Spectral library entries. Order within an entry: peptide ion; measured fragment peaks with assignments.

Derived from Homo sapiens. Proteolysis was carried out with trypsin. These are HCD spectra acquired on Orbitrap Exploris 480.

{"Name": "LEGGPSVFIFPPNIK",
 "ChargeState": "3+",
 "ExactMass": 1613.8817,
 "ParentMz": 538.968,
 "m_z": [116.07,120.08,120.09,129.10,136.08,141.10,147.11,167.08,169.10,169.13,185.09,212.10,215.14,217.13,226.23,226.25,233.17,238.12,238.16,244.17,245.13,256.13,261.16,266.15,281.05,281.13,284.16,284.68,299.06,301.06,309.16,309.19,321.16,325.19,335.17,337.19,349.19,353.18,355.20,367.20,374.24,380.19,417.04,422.24,424.22,432.23,440.25,450.24,468.25,471.29,503.26,511.29,521.03,521.27,522.92,550.33,568.35,612.33,622.32,640.33,715.41,769.39,787.40,828.50],
 "intensity": [4,100,4,6,6,3,4,14,6,5,9,6,6,5,5,41,8,10,4,7,3,14,6,28,5,5,6,9,6,6,4,5,3,4,5,11,8,7,5,17,4,8,5,3,8,5,7,8,4,16,6,7,4,18,5,5,70,4,6,8,25,5,4,6],
 "assignment": ["","imm. F","","y1-18","","","y1","internal PS-18","","","internal PS","internal PN","a2","internal FP-28","","","internal FI-28","","","","internal FP","","internal FI","internal PSV-18","","","internal PSV","y5(2+)","","","internal PPN","","","internal PNI","","","","","","","y3","","","internal PPNI","","","","","","y4","","","","","","","y5","a7","b7-18","b7","y6","b8-18","b8","y7"]}
Assignment confidence: confident

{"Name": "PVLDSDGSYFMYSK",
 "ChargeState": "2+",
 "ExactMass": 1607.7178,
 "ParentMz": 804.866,
 "m_z": [104.05,120.08,129.10,130.09,136.08,147.11,169.13,185.16,197.13,201.12,213.16,216.13,229.12,234.14,251.10,279.12,310.21,311.14,328.19,397.21,425.24,431.18,442.18,455.19,492.17,512.27,528.25,570.22,607.20,625.21,627.30,639.24,657.25,675.32,720.28,738.30,753.34,754.27,771.35,772.28,788.29,838.38,867.36,885.36,903.32,916.41,925.41,934.42,982.43,1016.40,1081.48,1097.46,1184.49,1281.51,1299.52,1394.59,1412.60,1511.67,1512.68],
 "intensity": [3,6,5,3,10,6,100,4,55,1,1,3,2,13,1,1,7,1,1,12,9,1,2,1,1,1,11,1,2,1,2,1,1,10,1,1,2,2,1,3,1,4,1,1,2,2,2,2,9,1,2,4,9,1,11,1,13,2,2],
 "assignment": ["imm. M","imm. F","y1-18","y1-17","imm. Y","y1","a2","internal VL-28","b2","internal LD-28","internal VL","y2-18","internal LD","y2","internal SY","internal FM","b3","internal YF","internal VLD","y3","b4","internal LDSD","internal YFM","internal GSYF","","b5","y4","","","","b6","","","y5","","","b8-18","","b8","","","y6","","","","b9-18","y7","b9","y8","","b10","y9","y10","y11-18","y11","y12-18","y12","y13","y13 iso1"]}
Assignment confidence: confident